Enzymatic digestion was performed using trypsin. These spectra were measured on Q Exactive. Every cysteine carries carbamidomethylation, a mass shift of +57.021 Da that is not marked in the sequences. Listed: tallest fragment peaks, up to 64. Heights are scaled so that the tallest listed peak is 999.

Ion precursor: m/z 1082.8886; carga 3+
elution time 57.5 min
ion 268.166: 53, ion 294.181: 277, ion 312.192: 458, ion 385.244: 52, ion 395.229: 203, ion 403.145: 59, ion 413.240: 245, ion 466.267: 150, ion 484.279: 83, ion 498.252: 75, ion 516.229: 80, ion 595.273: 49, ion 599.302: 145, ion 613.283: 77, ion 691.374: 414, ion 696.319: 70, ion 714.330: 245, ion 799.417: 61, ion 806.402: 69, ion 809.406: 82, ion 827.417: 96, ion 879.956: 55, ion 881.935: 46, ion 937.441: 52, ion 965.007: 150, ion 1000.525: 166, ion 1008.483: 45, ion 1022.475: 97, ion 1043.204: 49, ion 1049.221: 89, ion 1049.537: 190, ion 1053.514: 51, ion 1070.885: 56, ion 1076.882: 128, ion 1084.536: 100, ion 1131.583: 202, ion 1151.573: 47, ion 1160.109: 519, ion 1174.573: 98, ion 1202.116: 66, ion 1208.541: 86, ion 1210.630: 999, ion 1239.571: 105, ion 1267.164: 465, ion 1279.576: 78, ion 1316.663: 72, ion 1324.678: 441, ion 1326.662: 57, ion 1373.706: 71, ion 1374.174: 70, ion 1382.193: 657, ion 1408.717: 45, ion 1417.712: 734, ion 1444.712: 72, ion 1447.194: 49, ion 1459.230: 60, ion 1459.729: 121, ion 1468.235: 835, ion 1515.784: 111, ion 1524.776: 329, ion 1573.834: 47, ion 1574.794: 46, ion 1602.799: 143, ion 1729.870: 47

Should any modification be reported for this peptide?
No, there is none to report.

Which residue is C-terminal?
Arginine, written R.

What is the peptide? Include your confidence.
TPLTADDITGVYAGLRPLLAGESEDTSQLSR (confidence 98%)

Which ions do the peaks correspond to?
  1210.630 y(23)^2
  1468.235 y(28)^2
  1417.712 y(27)^2
  1382.193 y(26)^2
  1160.109 y(22)^2
  1267.164 y(24)^2
  312.192 b(3)
  1324.678 y(25)^2
  691.374 y(6)
  1524.776 y(29)^2
  294.181 b(3)-H2O
  714.330 b(7)
  413.240 b(4)
  395.229 b(4)-H2O
  1131.583 y(21)^2
  1000.525 y(19)^2
  965.007 y(18)^2
  466.267 b(5)-H2O
  599.302 b(6)
  1602.799 y(15)
  1076.882 parent-H2O^3
  1459.729 y(28)-NH3^2
  1515.784 y(29)-H2O^2
  1022.475 y(9)
  827.417 b(8)
  1208.541 y(11)
  484.279 b(5)
  809.406 b(8)-H2O
  1279.576 y(12)
  613.283 internal PLTADD
  696.319 b(7)-H2O
  806.402 y(7)
  1202.116 y(23)-NH3^2
  799.417 a(8)
  1459.230 y(28)-H2O^2
  403.145 internal TADD
  879.956 y(16)^2
  385.244 a(4)
  1408.717 y(27)-H2O^2